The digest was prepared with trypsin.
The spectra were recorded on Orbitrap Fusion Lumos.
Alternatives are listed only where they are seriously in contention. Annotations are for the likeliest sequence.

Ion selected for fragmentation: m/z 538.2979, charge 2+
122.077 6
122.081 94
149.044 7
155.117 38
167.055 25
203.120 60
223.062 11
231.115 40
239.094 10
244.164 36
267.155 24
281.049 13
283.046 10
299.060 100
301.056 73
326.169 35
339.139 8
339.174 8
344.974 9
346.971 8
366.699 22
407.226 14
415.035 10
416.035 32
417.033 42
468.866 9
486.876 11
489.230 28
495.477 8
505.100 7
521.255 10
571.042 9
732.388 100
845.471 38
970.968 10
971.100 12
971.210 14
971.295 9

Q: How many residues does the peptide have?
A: Length: 9 residues.

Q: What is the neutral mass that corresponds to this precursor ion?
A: 1074.581 Da = 2 × (m/z − 1.00728).

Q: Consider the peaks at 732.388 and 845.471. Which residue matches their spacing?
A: The separation is 113.083, consistent with leucine or isoleucine (L/I) at residue mass 113.084.

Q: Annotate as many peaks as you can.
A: a2 at 203.120; b2 at 231.115; y2 at 244.164; int(LPD) at 326.169; y6^2+ at 366.699; y3 at 407.226; int(PDIY) at 489.230; y6 at 732.388; y7 at 845.471

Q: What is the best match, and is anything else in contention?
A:
- VMLPDIYPK [strong]